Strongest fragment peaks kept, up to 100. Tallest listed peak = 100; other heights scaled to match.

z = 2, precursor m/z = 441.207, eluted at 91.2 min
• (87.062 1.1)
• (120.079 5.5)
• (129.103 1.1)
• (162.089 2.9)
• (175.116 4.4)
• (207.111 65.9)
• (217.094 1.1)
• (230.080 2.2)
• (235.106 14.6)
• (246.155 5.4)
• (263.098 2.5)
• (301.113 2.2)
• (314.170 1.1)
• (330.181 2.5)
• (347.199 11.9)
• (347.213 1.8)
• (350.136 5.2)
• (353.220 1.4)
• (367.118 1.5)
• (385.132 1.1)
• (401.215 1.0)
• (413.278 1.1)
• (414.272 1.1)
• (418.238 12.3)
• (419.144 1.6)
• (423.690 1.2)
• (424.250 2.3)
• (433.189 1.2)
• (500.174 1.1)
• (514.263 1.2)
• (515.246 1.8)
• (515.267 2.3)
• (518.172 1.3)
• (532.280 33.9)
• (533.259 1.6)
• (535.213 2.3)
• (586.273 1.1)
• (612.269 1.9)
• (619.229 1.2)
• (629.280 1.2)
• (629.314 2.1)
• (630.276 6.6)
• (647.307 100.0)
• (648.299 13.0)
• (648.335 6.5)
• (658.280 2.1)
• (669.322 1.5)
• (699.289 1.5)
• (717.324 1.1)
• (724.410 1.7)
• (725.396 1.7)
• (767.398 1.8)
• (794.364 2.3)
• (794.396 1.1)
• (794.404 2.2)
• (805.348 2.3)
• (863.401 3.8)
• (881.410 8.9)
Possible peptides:
1. SFDNATAR, very strong
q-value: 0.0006
Assigned peaks: 120.079 imm(F) | 175.116 y1 | 207.111 a2 | 217.094 b2-H2O | 235.106 b2 | 246.155 y2 | 301.113 int DNA | 330.181 y3-NH3 | 347.199 y3 | 350.136 b3 | 401.215 y4-NH3 | 418.238 y4 | 514.263 y5-H2O | 515.246 y5-NH3 | 532.280 y5 | 535.213 b5 | 619.229 b6-NH3 | 630.276 y6-NH3 | 647.307 y6 | 794.364 y7 | 881.410 precursor

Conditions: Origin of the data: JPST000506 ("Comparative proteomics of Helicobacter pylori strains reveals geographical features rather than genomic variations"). Sample conditions: organism: Helicobacter pylori. The proteins were cleaved with trypsin.